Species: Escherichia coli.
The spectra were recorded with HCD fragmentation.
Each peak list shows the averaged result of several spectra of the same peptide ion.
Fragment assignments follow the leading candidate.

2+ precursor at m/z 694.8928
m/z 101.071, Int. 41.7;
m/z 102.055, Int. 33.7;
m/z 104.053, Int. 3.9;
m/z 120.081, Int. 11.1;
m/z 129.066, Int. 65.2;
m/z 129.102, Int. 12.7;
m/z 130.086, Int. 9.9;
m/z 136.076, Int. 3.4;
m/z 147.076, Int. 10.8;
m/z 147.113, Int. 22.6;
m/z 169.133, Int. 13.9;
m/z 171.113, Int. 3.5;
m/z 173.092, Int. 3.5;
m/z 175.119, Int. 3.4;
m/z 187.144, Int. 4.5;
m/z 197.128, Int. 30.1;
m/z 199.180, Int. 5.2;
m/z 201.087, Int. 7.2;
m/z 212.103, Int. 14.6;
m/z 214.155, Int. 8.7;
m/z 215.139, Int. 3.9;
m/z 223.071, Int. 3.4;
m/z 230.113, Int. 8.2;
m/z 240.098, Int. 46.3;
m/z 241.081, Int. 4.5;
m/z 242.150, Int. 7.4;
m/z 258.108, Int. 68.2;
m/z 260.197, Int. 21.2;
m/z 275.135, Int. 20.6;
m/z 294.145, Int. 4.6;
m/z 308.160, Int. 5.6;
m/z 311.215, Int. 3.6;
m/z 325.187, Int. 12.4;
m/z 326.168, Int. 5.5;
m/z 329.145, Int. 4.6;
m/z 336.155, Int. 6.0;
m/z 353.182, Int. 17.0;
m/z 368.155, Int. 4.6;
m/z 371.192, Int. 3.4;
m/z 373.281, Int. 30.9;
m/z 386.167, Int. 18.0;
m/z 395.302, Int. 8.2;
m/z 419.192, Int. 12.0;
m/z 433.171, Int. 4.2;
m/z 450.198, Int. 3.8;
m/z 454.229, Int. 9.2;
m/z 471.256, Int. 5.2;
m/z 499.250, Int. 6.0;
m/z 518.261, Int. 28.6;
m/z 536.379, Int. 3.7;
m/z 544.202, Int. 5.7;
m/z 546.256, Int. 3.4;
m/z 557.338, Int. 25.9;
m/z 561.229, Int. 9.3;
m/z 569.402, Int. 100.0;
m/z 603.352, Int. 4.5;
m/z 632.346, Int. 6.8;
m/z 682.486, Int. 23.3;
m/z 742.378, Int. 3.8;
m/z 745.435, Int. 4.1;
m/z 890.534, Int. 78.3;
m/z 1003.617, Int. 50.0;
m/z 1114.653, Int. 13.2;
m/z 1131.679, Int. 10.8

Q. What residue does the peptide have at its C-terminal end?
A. That is lysine (K).

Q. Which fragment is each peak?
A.
  147.113 y1+ +K
  260.197 y2+ +I
  373.281 y3+ +L
  569.402 y5+ +PV
  682.486 y6+ +I
  890.534 y7+ +Y(+44.99)
  1003.617 y8+ +I
  1131.679 y9+ +Q
  129.066 b2+ +GA
  258.108 b3+ +E
  386.167 b4+ +Q
  499.250 b5+ +I
  129.102 y1-H2O+
  130.086 y1-NH3+
  1114.653 y9-NH3+
  240.098 b3-H2O+
  368.155 b4-H2O+
  101.071 a2+
  230.113 a3+
  471.256 a5+
  169.133 internal PV-CO
  173.092 internal AE-CO
  197.128 internal PV
  201.087 internal AE
  214.155 internal QI-CO
  242.150 internal QI
  329.145 internal AEQ
  353.182 internal EQI-H2O
  371.192 internal EQI
  419.192 internal Y(+44.99)IP
  450.198 internal QIY(+44.99)
  518.261 internal Y(+44.99)IPV
  102.055 immonium E
  136.076 immonium Y

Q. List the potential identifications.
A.
#1 GAEQIY(+44.99)IPVLIK - confident, 99%

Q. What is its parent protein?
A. Tryptophanase (tnaA, P0A853), residues 104 to 115.